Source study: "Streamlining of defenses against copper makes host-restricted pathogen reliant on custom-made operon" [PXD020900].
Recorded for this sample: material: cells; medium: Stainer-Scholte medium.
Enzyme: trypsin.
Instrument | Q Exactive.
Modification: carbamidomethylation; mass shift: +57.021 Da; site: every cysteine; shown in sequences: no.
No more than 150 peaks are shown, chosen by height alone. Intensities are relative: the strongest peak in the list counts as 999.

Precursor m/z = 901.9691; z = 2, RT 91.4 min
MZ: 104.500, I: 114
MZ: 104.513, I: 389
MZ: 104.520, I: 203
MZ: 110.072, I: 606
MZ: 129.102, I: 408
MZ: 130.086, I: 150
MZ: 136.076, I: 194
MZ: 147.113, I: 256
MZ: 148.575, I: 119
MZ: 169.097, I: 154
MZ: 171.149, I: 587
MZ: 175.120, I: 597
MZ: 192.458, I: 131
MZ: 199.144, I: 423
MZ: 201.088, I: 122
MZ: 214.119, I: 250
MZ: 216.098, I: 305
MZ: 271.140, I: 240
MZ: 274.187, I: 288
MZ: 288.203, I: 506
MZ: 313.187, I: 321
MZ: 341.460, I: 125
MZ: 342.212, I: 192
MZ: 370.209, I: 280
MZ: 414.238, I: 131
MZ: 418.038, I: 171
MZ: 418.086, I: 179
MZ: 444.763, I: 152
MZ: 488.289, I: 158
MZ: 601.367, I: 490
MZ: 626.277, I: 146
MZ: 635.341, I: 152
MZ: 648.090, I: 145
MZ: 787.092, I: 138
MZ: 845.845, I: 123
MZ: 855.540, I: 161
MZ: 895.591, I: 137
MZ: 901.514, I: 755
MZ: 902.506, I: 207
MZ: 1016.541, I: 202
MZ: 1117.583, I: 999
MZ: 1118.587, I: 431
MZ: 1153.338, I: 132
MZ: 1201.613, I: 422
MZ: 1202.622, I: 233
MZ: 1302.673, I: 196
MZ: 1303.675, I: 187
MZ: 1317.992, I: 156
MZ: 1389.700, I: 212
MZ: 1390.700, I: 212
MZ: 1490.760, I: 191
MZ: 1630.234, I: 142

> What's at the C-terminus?
That is arginine (R).

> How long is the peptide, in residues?
It contains 17 residues.

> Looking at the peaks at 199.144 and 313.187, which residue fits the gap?
The step is 114.043; asparagine (N) has residue mass 114.043 and matches it.

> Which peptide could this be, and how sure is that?
1) VVNTSTGQDGKDLAELR (99%)

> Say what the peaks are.
y1	175.120
y2	288.203
y4	488.289
y5	601.367
y9	1016.541
y11	1201.613
y12	1302.673
y13	1389.700
y14	1490.760
b2	199.144
b3	313.187
b4	414.238
a2	171.149
y11 M+1	1202.622
y12 M+1	1303.675
y13 M+1	1390.700

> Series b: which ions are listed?
b2, b3 and b4.

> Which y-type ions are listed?
y1, y2, y4, y5, y9, y11, y12, y13 and y14.